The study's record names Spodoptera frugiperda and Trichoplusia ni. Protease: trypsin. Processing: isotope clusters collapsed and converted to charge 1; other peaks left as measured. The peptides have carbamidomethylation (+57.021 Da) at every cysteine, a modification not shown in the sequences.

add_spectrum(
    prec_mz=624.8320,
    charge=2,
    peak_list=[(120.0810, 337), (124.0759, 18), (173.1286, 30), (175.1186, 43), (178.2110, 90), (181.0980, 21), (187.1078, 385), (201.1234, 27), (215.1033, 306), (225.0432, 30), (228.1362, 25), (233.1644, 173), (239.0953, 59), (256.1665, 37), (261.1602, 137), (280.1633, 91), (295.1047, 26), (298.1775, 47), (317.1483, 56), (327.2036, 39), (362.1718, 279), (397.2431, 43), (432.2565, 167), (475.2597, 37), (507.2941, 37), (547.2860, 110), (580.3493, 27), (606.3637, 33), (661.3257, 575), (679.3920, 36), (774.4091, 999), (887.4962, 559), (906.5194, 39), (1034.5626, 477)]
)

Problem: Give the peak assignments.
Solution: 120.08 [imm(F)]; 173.13 [int. SL-CO]; 175.12 [y1]; 187.11 [a2]; 201.12 [int. SL]; 215.10 [b2]; 228.14 [int. LN]; 233.16 [int. FL-CO]; 261.16 [int. FL]; 362.17 [b3]; 432.26 [y4]; 475.26 [b4]; 547.29 [y5]; 661.33 [y6]; 774.41 [y7]; 887.50 [y8]; 1034.56 [y9]

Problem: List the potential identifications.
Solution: DVFLLNDGSLR
Assignment confidence: 0.99

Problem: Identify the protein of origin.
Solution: Speckle-type POZ protein-like (LOC113491797, A0A7E5V8Z8, Trichoplusia ni), residues 128 to 138.

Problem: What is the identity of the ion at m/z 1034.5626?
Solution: What appears at m/z 1034.5626 is y9, namely the last 9 residues (FLLNDGSLR), charge 1+.

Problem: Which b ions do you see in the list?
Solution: b2, b3 and b4.

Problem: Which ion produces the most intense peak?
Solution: The ion at m/z 774.4091 is y7, corresponding to the last 7 residues (LNDGSLR), charge 1+.